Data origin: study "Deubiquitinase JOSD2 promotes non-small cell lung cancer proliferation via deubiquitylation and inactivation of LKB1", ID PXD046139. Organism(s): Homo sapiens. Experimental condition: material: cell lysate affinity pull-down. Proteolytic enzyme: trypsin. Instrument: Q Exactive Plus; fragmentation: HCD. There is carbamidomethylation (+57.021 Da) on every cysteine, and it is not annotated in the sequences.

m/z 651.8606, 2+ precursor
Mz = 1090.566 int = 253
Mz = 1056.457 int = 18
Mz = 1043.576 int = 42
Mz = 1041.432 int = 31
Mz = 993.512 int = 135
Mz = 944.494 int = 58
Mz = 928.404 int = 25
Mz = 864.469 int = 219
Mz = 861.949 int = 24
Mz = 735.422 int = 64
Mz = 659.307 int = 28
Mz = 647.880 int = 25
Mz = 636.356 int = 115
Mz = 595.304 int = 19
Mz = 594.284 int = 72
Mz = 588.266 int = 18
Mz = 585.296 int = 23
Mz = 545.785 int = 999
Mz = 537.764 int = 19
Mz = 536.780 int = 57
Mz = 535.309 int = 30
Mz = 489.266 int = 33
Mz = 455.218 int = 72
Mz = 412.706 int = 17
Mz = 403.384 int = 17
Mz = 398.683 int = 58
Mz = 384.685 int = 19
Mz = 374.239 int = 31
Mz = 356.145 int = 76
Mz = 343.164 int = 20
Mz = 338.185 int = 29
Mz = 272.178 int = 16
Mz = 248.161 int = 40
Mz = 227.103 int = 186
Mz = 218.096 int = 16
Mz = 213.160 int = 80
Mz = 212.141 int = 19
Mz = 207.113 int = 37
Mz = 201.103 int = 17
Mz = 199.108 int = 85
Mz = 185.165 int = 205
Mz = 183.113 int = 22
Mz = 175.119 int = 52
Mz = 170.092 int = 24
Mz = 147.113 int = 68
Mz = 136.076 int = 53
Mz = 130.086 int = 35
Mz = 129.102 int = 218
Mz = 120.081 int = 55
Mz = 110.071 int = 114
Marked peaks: 147.11: y_1 +K; 248.16: y_2 +T; 535.31: y_5 +STV; 636.36: y_6 +T; 735.42: y_7 +V; 864.47: y_8 +E; 993.51: y_9 +E; 1090.57: y_10 +P; 545.79: y_10²⁺; 213.16: b_2 +LV; 129.10: y_1-H2O; 130.09: y_1-NH3; 536.78: y_10-H2O²⁺; 185.17: a_2; 199.11: int(PE-CO); 227.10: int(PE); 356.15: int(PEE); 455.22: int(VPEE)
Possible identities:
  LVPEEVTSTVTK | 99%
PTMs: none | Formula: C57H99N13O21 | Calculated monoisotopic mass: 1301.7078 Da | Share of listed intensity explained: 74% | Cleavages seen: 8 of 11 | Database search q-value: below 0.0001 | Organism: Homo sapiens